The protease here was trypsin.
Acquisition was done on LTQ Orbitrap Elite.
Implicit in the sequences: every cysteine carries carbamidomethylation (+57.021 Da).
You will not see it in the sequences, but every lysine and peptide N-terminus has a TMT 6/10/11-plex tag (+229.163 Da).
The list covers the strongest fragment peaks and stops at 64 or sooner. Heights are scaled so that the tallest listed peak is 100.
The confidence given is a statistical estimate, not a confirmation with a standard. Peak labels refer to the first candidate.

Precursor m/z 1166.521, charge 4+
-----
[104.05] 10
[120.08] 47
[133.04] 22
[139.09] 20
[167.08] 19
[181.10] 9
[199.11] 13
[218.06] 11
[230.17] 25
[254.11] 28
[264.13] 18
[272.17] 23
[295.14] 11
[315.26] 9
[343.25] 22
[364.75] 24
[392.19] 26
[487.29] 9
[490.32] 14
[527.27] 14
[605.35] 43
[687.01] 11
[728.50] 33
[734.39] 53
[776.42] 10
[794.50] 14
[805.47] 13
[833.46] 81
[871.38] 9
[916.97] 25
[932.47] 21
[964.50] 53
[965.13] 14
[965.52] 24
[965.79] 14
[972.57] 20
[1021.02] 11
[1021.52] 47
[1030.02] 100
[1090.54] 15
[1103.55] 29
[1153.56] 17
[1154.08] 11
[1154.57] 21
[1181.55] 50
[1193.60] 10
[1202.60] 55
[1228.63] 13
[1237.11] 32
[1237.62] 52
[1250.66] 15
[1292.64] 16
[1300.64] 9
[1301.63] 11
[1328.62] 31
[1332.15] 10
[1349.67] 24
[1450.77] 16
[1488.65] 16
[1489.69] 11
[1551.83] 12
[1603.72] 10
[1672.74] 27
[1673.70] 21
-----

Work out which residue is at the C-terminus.
Arginine, symbol R.

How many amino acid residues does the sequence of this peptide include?
Residue count: 35.

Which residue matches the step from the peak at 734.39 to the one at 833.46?
A difference of 99.07 is observed; it matches valine (V), residue mass 99.07.

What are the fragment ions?
y(2) +PR	272.17
y(4) +KV	728.50
y(4)^2	364.75
y(6) +ED	972.57
y(8) +YD	1250.66
y(10) +SL	1450.77
y(11) +T	1551.83
y(11)^2	776.42
y(14)^2 +SGH	916.97
y(16)^2 +PE	1030.02
y(16)^3	687.01
y(17)^2 +F	1103.55
y(18)^2 +T	1154.08
y(19)^2 +P	1202.60
y(23)^3	965.13
b(1) +I	343.25
b(2) +F	490.32
b(3) +D	605.35
b(4) +E	734.39
b(5) +V	833.46
b(6) +M	964.50
b(7) +G	1021.52
b(8) +C	1181.55
b(9) +F	1328.62
b(10) +C	1488.65
y(16)-18^2	1021.02
y(19)-18^2	1193.60
y(20)-98^2	1237.11
y(22)-98^2	1349.67
a(1)	315.26
a(8)	1153.56
int(PT-18)	181.10
int(PT)	199.11
int(GC)	218.06
Imm-M	104.05
Imm-F	120.08
Imm-C(cam)	133.04
whole tag	230.17
a(8)+i	1154.57
y(20)-98^2+i	1237.62

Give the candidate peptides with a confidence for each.
IFDEVMGCFCDS[+79.9663]PPQS[+79.9663]PTFPESGHTSLYDEDKVPR [0.95]

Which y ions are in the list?
y2, y4, y6, y8, y10, y11, y14, y16, y17, y18, y19 and y23.

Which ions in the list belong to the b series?
b1, b2, b3, b4, b5, b6, b7, b8, b9 and b10.

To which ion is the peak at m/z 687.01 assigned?
m/z 687.01 is labelled y(16)^3, which refers to the last 16 residues (PESGHTSLYDEDKVPR), charge 3+.